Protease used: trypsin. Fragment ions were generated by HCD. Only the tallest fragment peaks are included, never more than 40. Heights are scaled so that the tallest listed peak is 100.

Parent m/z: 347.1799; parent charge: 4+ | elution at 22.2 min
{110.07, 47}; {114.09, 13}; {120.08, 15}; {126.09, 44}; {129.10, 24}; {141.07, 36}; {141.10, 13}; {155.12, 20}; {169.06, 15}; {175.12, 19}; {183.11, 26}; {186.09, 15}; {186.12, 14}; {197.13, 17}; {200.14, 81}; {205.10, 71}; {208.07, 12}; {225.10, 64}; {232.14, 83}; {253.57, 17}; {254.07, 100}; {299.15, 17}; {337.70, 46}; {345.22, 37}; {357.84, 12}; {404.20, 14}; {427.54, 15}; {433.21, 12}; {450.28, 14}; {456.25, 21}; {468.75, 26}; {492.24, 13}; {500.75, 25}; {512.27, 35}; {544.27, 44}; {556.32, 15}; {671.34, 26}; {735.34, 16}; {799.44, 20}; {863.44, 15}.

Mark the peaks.
y_1 at 175.12; y_2 at 232.14; y_3 at 345.22; y_6 at 735.34; y_7 at 863.44; y_8++ at 500.75; y_9++ at 544.27; b_2 at 186.09; y_4-NH3 at 456.25; y_5-CH4SO at 556.32; y_6-CH4SO at 671.34; y_7-CH4SO at 799.44; y_8-CH4SO++ at 468.75; y_8-NH3++ at 492.24; y_9-CH4SO++ at 512.27; b_2-NH3 at 169.06; Imm-H at 110.07

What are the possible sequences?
{"ANISHKDM[+15.9949]QLGR": "confident, 99%"}